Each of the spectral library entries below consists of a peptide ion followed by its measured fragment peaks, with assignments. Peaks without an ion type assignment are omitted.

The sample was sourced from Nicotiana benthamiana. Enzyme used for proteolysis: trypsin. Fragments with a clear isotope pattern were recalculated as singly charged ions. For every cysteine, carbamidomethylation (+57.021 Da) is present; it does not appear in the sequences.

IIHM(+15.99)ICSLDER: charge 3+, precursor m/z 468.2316
102.055;11% imm E
110.071;39% imm H
133.043;39% imm C(cam)
158.092;11% y1-NH3+
175.119;53% y1+
199.180;31% a2+
227.175;9% b2+
256.138;8% b4++
304.161;100% y2+
364.234;19% b3+
398.187;11% internal IHM(+15.99)
419.188;51% y3+
483.275;9% a4+
511.270;35% b4+
532.271;22% y4+
596.359;52% a5+
601.292;7% y5-H2O+
619.304;72% y5+
624.353;21% b5+
779.335;21% y6+
892.419;10% y7+
975.455;13% y8-CH4SO+
1176.513;14% y9+
Conf.: 0.99